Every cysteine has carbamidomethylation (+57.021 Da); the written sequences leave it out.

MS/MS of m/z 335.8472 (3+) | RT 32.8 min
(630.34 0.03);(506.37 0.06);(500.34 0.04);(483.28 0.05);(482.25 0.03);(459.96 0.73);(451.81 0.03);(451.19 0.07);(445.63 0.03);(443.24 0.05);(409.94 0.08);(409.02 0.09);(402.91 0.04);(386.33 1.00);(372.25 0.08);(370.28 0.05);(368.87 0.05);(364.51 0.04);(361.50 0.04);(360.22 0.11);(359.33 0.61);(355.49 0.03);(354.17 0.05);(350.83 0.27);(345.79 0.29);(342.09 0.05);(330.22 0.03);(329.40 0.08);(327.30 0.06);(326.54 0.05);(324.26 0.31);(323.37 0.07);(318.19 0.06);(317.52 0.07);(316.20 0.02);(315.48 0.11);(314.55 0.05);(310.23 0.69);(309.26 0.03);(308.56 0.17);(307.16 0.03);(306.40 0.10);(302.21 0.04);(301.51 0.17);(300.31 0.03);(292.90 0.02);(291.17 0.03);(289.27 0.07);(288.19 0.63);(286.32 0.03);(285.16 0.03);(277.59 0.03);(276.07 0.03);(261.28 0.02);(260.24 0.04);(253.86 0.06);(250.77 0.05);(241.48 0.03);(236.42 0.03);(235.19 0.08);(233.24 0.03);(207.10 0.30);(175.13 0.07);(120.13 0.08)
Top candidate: SFHQFAIR
Confidence: almost certain
Modifications: none; Elemental formula: C47H68N14O11; Calculated mass: 1004.5192 Da; Error: +0.6 ppm; Matched intensity: 57%; Bonds covered: 7 of 7; Order not fixed by the main ion series: none
Annotation:
  120.13 imm(F)
  175.13 y1+
  207.10 a2+
  235.19 b2+
  288.19 y2+
  315.48 b5-H2O++
  324.26 b5++
  350.83 b6-H2O++
  359.33 y3+
  360.22 y3+ isotope
  372.25 b3+
  386.33 y6++
  459.96 y7++
  500.34 b4+
  506.37 y4+

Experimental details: Sampled organism(s): Staphylococcus aureus subsp. aureus str. Newman. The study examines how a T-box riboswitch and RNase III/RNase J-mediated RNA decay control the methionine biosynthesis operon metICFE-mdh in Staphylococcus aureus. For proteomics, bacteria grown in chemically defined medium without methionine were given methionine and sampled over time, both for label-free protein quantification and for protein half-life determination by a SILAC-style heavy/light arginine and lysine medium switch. Digested with trypsin. Ion dissociation was performed by CID. Low-resolution MS/MS; allow 0.5 m/z on fragment masses.